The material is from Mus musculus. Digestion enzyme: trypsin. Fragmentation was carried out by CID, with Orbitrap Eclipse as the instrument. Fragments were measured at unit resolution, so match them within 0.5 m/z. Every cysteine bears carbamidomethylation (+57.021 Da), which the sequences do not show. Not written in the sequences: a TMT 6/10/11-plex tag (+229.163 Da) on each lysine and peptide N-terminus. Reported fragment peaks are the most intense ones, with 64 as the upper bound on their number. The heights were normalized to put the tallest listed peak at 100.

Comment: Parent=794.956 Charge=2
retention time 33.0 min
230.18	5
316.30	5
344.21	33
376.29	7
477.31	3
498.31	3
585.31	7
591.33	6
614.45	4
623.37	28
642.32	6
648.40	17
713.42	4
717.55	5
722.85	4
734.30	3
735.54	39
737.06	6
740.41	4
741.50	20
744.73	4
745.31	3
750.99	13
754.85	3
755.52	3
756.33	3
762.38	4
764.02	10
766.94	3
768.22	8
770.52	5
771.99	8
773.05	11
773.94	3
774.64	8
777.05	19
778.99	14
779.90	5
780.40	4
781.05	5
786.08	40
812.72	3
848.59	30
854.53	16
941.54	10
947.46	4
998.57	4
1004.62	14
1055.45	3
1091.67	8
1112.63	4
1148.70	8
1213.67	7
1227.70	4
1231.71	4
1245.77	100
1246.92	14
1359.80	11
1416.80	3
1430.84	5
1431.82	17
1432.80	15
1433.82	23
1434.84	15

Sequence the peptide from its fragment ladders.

In neutral form, the 2+ precursor at m/z 794.956 has a mass of 1587.897 Da.

y series, read from the C-terminus, beginning at water plus a proton (19.018):
y1 376.29: +357.27 = K(+229.16)
y2 477.31: +101.02 = T
y? 591.33: +114.02 = a mass that would fit N, or G + G
y? 648.40: +57.07 = G
y? 735.54: +87.14 = S
y? 848.59: +113.05 = L/I
y? 1004.62: +156.03 = possibly R, or G + V
y? 1091.67: +87.05 = S
y? 1148.70: +57.03 = G
y? 1245.77: +97.07 = P
Last y -> MH+ (whole peptide): 343.13 = N with the terminal +229.16

b series, reading in from the N-terminus, initial value a proton (1.007):
b1 344.21: +343.20 = N with the terminal +229.16
b3 498.31: +154.10 = possibly G + P
b4 585.31: +87.00 = S
b5 642.32: +57.01 = G
b6 741.50: +99.18 = V
b7 854.53: +113.03 = L/I
b8 941.54: +87.01 = S
b9 998.57: +57.03 = G
b? 1112.63: +114.06 = a mass that would fit N, or G + G
b? 1213.67: +101.04 = T
From the last b ion to the whole peptide (MH+ - H2O): 357.22 = K(+229.16)

Putting the steps together: NPGSGVLSG{114.06}TK. This is not a full sequence. Each L may be isoleucine.

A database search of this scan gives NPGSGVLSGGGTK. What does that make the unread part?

Gap 114.06 -> GG (114.043)
Whole peptide: calculated 1587.899 Da, measured 1587.897.

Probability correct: 0.99
Assignments:
| m/z | ion |
|---|---|
| 1245.77 | y12 |
| 786.08 | prec-H2O^2 |
| 735.54 | y6 |
| 344.21 | b1 |
| 848.59 | y7 |
| 623.37 | y12^2 |
| 741.50 | b6 |
| 648.40 | y5 |
| 854.53 | b7 |
| 1004.62 | y9 |
| 1246.92 | y12 iso1 |
| 941.54 | b8 |
| 1091.67 | y10 |
| 1148.70 | y11 |
| 376.29 | y1 |
| 585.31 | b4 |
| 1213.67 | b12 |
| 591.33 | y4 |
| 642.32 | b5 |
| 717.55 | y6-H2O |
| 316.30 | a1 |
| 998.57 | b9 |
| 1112.63 | b11 |
| 1227.70 | y12-H2O |
| 713.42 | a6 |
| 498.31 | b3 |
| 477.31 | y2 |